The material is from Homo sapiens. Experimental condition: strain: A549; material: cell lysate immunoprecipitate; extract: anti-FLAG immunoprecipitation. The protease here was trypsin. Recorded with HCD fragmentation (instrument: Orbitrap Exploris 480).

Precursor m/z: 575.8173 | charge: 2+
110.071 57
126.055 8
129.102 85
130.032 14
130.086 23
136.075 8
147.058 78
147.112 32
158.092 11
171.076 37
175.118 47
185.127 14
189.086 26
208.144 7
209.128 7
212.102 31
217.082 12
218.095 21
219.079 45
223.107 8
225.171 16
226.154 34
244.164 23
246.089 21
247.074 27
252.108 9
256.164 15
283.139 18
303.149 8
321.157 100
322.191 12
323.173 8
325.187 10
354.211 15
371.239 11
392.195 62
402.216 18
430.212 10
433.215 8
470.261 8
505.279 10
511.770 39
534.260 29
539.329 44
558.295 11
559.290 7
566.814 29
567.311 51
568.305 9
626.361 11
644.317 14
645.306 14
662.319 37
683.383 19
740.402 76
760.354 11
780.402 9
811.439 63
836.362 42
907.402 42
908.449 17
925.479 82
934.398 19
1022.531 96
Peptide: KPNAGGSPAPVR (0.99)
Molecular formula: C49H83N17O15 | Monoisotopic mass: 1149.6255 Da | Mass error: -4.7 ppm | Explained intensity: 39% | Bonds covered: 9 of 11 | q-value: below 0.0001 | From protein: MAP7 domain-containing protein 1 (MAP7D1, Q3KQU3) | Order taken from the database: P8-A9, P10-V11
Assignments:
y1-17	158.092
y1	175.118
b2-18	208.144
b2-17	209.128
b2	226.154
PNA internal	283.139
b3-17	323.173
y3-17	354.211
y3	371.239
y11(2+)	511.770
y5	539.329
precursor-18(2+)	566.814
precursor-17(2+)	567.311
y6	626.361
y7	683.383
y8	740.402
b9	780.402
y9	811.439
y10-17	908.449
y10	925.479
y11	1022.531